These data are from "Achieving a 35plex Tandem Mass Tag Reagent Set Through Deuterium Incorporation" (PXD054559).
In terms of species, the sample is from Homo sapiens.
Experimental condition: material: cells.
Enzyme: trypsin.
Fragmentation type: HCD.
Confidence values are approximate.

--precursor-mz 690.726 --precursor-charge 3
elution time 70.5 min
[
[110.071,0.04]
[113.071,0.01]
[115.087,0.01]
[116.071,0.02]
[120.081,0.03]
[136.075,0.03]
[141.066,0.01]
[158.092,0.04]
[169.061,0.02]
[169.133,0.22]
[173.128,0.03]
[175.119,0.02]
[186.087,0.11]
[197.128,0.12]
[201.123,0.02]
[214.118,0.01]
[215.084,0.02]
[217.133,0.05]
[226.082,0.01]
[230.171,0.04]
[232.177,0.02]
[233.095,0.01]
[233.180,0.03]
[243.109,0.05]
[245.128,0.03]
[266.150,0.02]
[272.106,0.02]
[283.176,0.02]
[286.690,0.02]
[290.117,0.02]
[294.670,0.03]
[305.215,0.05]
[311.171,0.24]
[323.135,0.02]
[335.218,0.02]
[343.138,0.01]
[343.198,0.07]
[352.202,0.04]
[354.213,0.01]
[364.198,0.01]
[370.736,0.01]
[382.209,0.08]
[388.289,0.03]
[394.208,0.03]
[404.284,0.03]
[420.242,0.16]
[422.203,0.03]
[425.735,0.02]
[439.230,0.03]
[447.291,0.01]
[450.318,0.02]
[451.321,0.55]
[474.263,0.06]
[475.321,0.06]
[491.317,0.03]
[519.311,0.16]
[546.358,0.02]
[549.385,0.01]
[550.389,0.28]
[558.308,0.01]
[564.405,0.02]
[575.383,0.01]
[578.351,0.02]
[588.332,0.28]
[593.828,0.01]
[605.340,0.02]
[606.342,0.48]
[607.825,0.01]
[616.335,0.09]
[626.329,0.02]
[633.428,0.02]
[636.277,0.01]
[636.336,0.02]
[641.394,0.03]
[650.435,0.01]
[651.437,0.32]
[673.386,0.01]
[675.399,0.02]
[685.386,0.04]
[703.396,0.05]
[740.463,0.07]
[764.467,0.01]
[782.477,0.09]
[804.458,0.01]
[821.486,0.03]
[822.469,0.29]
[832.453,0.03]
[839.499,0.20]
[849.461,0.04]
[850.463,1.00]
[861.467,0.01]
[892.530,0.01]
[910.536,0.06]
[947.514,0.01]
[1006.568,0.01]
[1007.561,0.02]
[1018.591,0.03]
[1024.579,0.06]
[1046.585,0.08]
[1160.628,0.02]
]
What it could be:
1. [TMTpro]-DVSPFPVNAGMTVK[TMTpro] (near certain)
Explained intensity: 82%
Protein: Dedicator of cytokinesis protein 9 (DOCK9, Q9BZ29)
Protein positions: 1184-1197
Species: Homo sapiens
Measured neutral mass: 2069.156 Da
Stretches of unproven order: none
Peak labels: immonium F = 120.081, internal-NA-CO = 158.092, internal-PV-CO = 169.133, internal-TV-CO = 173.128, internal-NA = 186.087, internal-PV = 197.128, internal-TV = 201.123, internal-VN = 214.118, internal-MT-H2O = 215.084, internal-PF-CO = 217.133, internal-MT = 233.095, internal-NAG = 243.109, internal-PF = 245.128, internal-GMT-H2O = 272.106, internal-GMT = 290.117, intact tag = 305.215, internal-PVN = 311.171, internal-PVNA = 382.209, b1 = 420.242, internal-PVNAG = 439.230, y1 = 451.321, a2 = 491.317, b2 = 519.311, y2 = 550.389, a3 = 578.351, b3-H2O = 588.332, b3 = 606.342, internal-PFPVNA = 626.329, y3-H2O = 633.428, y3 = 651.437, a4 = 675.399, b4-H2O = 685.386, b4 = 703.396, y4-H2O = 764.467, y4 = 782.477, y5-H2O = 821.486, y5-NH3 = 822.469, b5-H2O = 832.453, y5 = 839.499, b5 = 850.463, y6-H2O = 892.530, y6 = 910.536, b6 = 947.514, y7-H2O = 1006.568, y7-NH3 = 1007.561, a7 = 1018.591, y7 = 1024.579, b7 = 1046.585, b8 = 1160.628